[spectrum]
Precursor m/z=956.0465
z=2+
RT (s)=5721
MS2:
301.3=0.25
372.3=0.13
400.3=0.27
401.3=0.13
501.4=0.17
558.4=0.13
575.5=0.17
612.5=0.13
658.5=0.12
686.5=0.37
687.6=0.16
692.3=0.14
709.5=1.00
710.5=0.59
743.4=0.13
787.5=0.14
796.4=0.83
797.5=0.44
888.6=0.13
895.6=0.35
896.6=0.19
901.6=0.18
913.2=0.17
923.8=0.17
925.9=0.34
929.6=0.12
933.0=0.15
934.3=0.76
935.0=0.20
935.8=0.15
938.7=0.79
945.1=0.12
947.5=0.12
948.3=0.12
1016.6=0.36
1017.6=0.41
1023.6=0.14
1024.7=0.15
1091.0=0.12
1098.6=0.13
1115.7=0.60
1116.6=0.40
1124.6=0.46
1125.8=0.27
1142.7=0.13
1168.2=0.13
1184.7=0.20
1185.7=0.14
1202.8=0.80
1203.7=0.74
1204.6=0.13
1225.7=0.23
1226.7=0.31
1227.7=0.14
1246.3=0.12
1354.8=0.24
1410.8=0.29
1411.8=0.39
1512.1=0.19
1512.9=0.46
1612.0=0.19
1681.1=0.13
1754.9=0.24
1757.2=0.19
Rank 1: (+229.16)-AVTGQTTQVSPPVIAGR (0.99)
PTMs: a TMT 6/10/11-plex tag on the N-terminus
Elemental formula: C80[13C]4H144N23[15N]O26
Monoisotopic mass: 1910.0788 Da
Error: -0.2 ppm
Intensity explained: 56%
Cleavages seen: 11 of 16
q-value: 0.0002
Species: Homo sapiens
Observed mass: 1910.078 Da
Labelled peaks:
y6: 612.5
y7: 709.5
y8: 796.4
y9: 895.6
y10: 1023.6
y11: 1124.6
y12: 1225.7
y14: 1410.8
b1: 301.3
b2: 400.3
b3: 501.4
b4: 558.4
b5: 686.5
b6: 787.5
b7: 888.6
b8: 1016.6
b9: 1115.7
b10: 1202.8
b9-NH3: 1098.6
b10-H2O: 1184.7
a2: 372.3
a5: 658.5
b5 isotope: 687.6
y7 isotope: 710.5
y8 isotope: 797.5
y9 isotope: 896.6
b9 isotope: 1116.6
y11 isotope: 1125.8
b10 isotope: 1203.7

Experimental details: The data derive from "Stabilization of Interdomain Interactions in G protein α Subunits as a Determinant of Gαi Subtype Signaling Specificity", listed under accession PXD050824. The sample comes from Homo sapiens. Protease used: trypsin. Fragmentation was carried out by CID, with Orbitrap Fusion as the instrument. Fragment tolerance: 0.5 m/z.